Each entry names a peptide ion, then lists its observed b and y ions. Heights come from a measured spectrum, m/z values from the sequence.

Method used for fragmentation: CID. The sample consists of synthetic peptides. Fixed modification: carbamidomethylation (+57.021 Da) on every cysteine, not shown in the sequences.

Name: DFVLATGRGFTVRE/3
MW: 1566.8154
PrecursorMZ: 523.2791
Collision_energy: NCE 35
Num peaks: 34
148.060 1 y1+
202.119 1 y3++
252.642 1 y4++
263.103 23 b2+
304.162 1 y2+
326.177 1 y5++
354.687 1 y6++
362.171 23 b3+
403.230 2 y3+
430.735 4 b8++
432.738 1 y7++
459.246 1 b9++
461.249 18 y8++
475.255 11 b4+
504.278 6 y4+
511.773 20 y9++
532.780 3 b10++
546.292 5 b5+
547.291 57 y10++
583.304 1 b11++
603.833 3 y11++
632.838 1 b12++
647.340 5 b6+
651.346 1 y5+
653.367 100 y12++
704.361 1 b7+
708.367 4 y6+
710.888 1 b13++
726.902 1 y13++
860.462 1 b8+
864.469 1 y7+
917.484 1 b9+
1064.552 1 b10+
1165.600 1 b11+

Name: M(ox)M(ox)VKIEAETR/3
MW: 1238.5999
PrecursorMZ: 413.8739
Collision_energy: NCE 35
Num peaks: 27
175.119 8 y1+
203.108 5 y3++
238.627 7 y4++
276.167 36 y2+
295.078 13 b2+
303.148 7 y5++
318.166 12 b5++
359.690 15 y6++
382.688 63 b6++
394.146 18 b3+
405.209 100 y3+
418.206 2 b7++
423.738 31 y7++
473.272 71 y8++
476.246 56 y4+
482.728 13 b8++
522.241 9 b4+
533.251 3 b9++
546.790 14 y9++
605.289 17 y5+
635.326 9 b5+
718.373 5 y6+
764.368 3 b6+
835.405 1 b7+
846.468 1 y7+
945.536 1 y8+
1065.495 1 b9+

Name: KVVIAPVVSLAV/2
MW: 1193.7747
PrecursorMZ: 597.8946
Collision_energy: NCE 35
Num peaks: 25
189.123 2 y2+
228.171 2 b2+
302.207 1 y3+
304.710 1 b6++
327.239 1 b3+
354.244 1 b7++
389.239 3 y4+
440.323 10 b4+
447.295 2 b9++
488.308 2 y5+
503.837 18 b10++
511.360 14 b5+
539.355 100 b11++
587.376 1 y6+
608.413 1 b6+
684.429 11 y7+
707.481 3 b7+
755.466 7 y8+
806.550 8 b8+
868.550 3 y9+
893.582 4 b9+
967.619 3 y10+
1006.666 10 b10+
1066.687 1 y11+
1077.703 2 b11+